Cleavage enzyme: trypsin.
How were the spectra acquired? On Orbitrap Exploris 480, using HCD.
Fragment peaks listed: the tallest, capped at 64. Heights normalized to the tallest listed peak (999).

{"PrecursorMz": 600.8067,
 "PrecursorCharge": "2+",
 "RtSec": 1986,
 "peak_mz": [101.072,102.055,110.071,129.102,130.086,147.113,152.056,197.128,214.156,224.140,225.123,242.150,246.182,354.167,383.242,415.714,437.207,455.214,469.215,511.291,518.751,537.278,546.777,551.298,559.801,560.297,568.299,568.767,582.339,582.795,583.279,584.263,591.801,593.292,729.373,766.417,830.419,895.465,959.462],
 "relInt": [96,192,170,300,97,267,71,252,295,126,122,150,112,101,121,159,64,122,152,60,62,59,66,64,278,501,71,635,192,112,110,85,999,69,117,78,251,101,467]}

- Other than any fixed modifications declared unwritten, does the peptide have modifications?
  Yep: oxidation on M5.

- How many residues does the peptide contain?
  Residues: 10.

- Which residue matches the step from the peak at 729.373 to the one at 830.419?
  The observed gap, 101.046, agrees with the residue mass of threonine (T), 101.048.

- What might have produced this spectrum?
  QLETM(ox)AQHVK (prob. 99%)

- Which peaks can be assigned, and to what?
  - 147.113: y1
- 246.182: y2
- 383.242: y3
- 582.339: y5
- 729.373: y6
- 830.419: y7
- 415.714: y7 2+
- 959.462: y8
- 242.150: b2
- 129.102: y1-H2O
- 130.086: y1-NH3
- 766.417: y7-CH4SO
- 895.465: y8-CH4SO
- 224.140: b2-H2O
- 225.123: b2-NH3
- 354.167: b3-NH3
- 455.214: b4-NH3
- 469.215: b8-H2O 2+
- 518.751: b9-H2O 2+
- 101.072: a1
- 214.156: a2
- 591.801: prec-H2O 2+
- 102.055: immonium E
- 110.071: immonium H

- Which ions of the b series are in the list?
  b2.

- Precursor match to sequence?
  +1.7 ppm, based on a calculated m/z of 600.8057.

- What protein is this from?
  histidine kinase (tmoS_5, A0A6N2TTK8, Bacteroides intestinalis), residues 863 to 872; it is shared, with other genes numbering 4.